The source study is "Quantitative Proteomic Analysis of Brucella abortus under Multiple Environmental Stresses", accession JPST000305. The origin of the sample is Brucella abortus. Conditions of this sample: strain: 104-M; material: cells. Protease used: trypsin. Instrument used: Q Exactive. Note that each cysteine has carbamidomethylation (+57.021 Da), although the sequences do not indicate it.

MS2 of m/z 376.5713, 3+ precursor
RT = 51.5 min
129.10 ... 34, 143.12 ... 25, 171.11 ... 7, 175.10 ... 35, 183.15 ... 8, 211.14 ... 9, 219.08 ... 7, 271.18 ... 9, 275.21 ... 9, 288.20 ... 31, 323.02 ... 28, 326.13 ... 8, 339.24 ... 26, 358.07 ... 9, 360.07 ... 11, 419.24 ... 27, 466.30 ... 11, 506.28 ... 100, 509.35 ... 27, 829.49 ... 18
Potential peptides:
  AVKPLLSMLR - near certain, 99%
Modified residues: none
Precursor error: +2.2 ppm
Matched intensity: 67%
Species: Brucella abortus
Measured neutral mass: 1126.692 Da
Residues whose order the peaks leave open: A1-V2, P4-L5, L9-R10
Ions assigned: 143.12 [a2], 171.11 [b2], 183.15 [int. PL-CO], 211.14 [int. PL], 219.08 [int. SM], 271.18 [y2-NH3], 288.20 [y2], 339.24 [int. KPL], 419.24 [y3], 506.28 [y4], 509.35 [b5], 829.49 [y7]